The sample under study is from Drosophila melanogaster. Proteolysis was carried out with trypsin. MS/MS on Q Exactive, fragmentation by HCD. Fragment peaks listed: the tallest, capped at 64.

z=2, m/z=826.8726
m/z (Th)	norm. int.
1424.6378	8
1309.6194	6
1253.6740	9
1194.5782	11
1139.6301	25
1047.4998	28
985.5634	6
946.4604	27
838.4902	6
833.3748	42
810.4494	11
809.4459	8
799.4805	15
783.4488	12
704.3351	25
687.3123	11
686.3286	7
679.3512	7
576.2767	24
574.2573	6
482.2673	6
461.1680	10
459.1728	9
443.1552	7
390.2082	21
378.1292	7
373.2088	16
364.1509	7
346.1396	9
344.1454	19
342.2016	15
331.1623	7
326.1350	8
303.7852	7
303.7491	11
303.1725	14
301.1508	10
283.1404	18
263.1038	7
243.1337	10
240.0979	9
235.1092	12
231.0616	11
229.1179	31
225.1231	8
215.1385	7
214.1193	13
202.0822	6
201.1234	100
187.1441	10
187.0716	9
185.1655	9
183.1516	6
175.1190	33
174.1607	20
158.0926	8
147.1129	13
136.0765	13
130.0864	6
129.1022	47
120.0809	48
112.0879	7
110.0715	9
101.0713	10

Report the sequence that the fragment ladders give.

The precursor m/z of 826.8726 at charge 2+ translates to a neutral mass of 1651.731 Da.

y series, C-terminal residue first, counted from water plus a proton (19.018):
y1 175.1190: +156.1012 = R
y2 303.1725: +128.0535 = Q
y3 390.2082: +87.0357 = S
y? 576.2767: +186.0685 = perhaps W, or A + D, or E + G (order unknown)
y? 704.3351: +128.0584 = Q
y? 833.3748: +129.0397 = E
y? 946.4604: +113.0856 = L/I
y? 1047.4998: +101.0394 = T
y? 1194.5782: +147.0784 = F
y? 1309.6194: +115.0412 = D
y? 1424.6378: +115.0184 = D
From the final y ion to the whole peptide (MH+): 228.10 = perhaps D + L/I, or E + V, or M + P, or N + N (order unknown)

b series, N-terminal end first, starting from the mass of a proton (1.007):
b2 229.1179: +228.1106 = perhaps D + L/I, or E + V, or M + P (order unknown)
b3 344.1454: +115.0275 = D
b4 459.1728: +115.0274 = D

What the steps support is {228.1106}DDFTLEQ{186.0685}SQR; they leave the rest open. Read L as L or I.

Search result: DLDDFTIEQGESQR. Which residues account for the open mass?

228.1106: DL, 228.111 by calculation
186.0685: GE, 186.064 by calculation
Its calculated mass is 1651.733 Da, and the precursor gives 1651.731.

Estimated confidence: 0.99
Fragment assignments: [(175.1190, "y1"), (303.1725, "y2"), (390.2082, "y3"), (576.2767, "y5"), (704.3351, "y6"), (833.3748, "y7"), (946.4604, "y8"), (1047.4998, "y9"), (1194.5782, "y10"), (1309.6194, "y11"), (1424.6378, "y12"), (229.1179, "b2"), (344.1454, "b3"), (459.1728, "b4"), (158.0926, "y1-NH3"), (686.3286, "y6-H2O"), (687.3123, "y6-NH3"), (326.1350, "b3-H2O"), (201.1234, "a2"), (187.0716, "internal GE"), (187.1441, "internal TI-CO"), (215.1385, "internal TI"), (225.1231, "internal IE-H2O"), (231.0616, "internal DD"), (235.1092, "internal DF-CO"), (243.1337, "internal IE"), (263.1038, "internal DF"), (346.1396, "internal DFT-H2O"), (364.1509, "internal DFT"), (378.1292, "internal DDF"), (101.0713, "immonium Q"), (112.0879, "immonium R-NH3"), (120.0809, "immonium F")]